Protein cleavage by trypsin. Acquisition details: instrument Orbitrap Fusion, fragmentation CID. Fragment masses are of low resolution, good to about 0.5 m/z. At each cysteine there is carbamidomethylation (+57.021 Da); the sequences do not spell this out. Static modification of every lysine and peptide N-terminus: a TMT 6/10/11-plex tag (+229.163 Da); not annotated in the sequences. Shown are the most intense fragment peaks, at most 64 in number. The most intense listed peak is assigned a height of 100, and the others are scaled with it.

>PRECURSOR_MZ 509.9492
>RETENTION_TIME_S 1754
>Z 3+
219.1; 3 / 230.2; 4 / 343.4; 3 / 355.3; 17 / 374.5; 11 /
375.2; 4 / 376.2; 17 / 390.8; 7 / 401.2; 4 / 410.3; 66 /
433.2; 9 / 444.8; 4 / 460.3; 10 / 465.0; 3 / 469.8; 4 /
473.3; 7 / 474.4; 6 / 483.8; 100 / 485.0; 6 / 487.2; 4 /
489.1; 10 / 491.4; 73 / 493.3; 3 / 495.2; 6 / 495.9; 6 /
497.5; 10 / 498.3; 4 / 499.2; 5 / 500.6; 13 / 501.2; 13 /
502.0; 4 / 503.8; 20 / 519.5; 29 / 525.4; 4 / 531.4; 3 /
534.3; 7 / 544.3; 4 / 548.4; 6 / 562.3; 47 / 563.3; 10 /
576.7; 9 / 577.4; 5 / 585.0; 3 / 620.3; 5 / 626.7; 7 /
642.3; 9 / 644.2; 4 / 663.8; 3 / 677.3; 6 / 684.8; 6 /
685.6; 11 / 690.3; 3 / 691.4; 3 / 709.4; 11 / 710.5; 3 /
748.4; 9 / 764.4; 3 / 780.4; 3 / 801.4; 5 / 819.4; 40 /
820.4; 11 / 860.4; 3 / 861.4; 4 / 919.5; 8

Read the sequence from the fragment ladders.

Precursor at m/z 509.9492 and 3+, hence neutral mass 1526.826 Da.

y fragments, read from the C-terminus, starting with one water and one proton (19.018):
y1 376.2: +357.2 = K(+229.16)
y2 491.4: +115.2 = D
y3 562.3: +70.9 = A
y4 709.4: +147.1 = F
y5 780.4: +71.0 = A
From the last y ion up to MH+: 747.4 = an unread stretch

With a proton (1.007) as the starting point, the b ladder from the N-terminus reads:
b(n) 620.3: +619.3 = an unread stretch
b(n) 748.4: +128.1 = Q
b(n) 819.4: +71.0 = A

Result: [619.3 Da]QAFADK, incomplete where a mass is shown.

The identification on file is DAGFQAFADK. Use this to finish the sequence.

The gap of 619.3 is (tmt)-DAGF, calculated 619.317.
Peptide mass: 1526.813 Da (calculated).

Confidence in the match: firm
Explained peaks: y4++ 355.3, b5++ 374.5, y1 376.2, y5++ 390.8, b6++ 410.3, b7++ 483.8, y2 491.4, b8++ or y7-H2O++ 519.5, y3-H2O 544.3, y3 562.3, y3 isotope 563.3, b9++ 576.7, b4 620.3, y4-H2O 691.4, y4 709.4, y4 isotope 710.5, b5 748.4, y5 780.4, b6-H2O 801.4, b6 819.4, b6 isotope 820.4